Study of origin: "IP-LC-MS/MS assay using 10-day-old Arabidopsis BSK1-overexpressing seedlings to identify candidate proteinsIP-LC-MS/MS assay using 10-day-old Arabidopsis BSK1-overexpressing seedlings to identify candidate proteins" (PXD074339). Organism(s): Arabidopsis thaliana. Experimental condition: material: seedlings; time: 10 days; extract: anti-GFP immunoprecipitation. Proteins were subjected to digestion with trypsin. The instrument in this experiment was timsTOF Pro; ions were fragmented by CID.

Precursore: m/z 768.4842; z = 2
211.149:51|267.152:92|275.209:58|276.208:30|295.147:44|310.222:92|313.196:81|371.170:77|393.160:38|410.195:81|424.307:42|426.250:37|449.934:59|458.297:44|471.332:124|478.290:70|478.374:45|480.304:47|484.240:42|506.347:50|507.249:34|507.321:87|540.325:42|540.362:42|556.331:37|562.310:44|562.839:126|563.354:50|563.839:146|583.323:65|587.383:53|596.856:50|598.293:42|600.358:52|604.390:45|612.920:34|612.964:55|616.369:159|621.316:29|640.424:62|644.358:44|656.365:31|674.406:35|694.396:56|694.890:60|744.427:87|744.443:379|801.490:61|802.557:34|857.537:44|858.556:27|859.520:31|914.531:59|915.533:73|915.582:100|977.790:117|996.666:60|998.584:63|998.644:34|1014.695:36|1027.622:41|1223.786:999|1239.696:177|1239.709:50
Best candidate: AAAVPIVIAINKIDK (0.60)
Observed mass: 1534.954 Da
Assigned peaks:
mz,ion
507.321,y9++
604.390,b7-H2O
801.490,y7
1223.786,y11